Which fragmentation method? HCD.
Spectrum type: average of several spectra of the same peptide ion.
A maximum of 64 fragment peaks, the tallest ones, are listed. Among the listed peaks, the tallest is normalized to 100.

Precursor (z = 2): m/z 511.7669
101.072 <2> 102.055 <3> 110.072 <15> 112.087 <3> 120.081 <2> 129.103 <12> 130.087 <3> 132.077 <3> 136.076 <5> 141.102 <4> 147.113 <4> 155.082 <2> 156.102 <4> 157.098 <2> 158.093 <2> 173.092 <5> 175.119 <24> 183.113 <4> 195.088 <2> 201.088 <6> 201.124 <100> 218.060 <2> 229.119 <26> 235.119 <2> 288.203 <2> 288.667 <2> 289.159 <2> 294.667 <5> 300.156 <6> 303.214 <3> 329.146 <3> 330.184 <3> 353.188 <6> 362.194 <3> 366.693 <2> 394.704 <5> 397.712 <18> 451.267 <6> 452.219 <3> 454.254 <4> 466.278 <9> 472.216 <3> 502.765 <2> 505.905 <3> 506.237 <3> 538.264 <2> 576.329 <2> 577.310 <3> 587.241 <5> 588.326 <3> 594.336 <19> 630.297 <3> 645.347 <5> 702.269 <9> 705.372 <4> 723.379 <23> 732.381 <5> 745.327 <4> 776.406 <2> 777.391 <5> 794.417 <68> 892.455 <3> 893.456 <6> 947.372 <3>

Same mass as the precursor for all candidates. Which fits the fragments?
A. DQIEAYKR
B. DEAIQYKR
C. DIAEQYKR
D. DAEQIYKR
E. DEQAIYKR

DIAEQYKR, labeled C.

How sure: confident
Labelled peaks:
201.124	a2
794.417	y6
229.119	b2
175.119	y1
723.379	y5
594.336	y4
397.712	y6^2+
466.278	y3
353.188	y5-18^2+
201.088	internal AE
300.156	b3
136.076	Y immonium
173.092	internal AE-28
777.391	y6-17
454.254	y7^2+
705.372	y5-18
303.214	y2
102.055	E immonium
362.194	y5^2+
577.310	y4-17
329.146	internal AEQ
112.087	R-17 immonium
502.765	precursor-18^2+
101.072	Q immonium
776.406	y6-18
158.093	y1-17
576.329	y4-18
289.159	y4-17^2+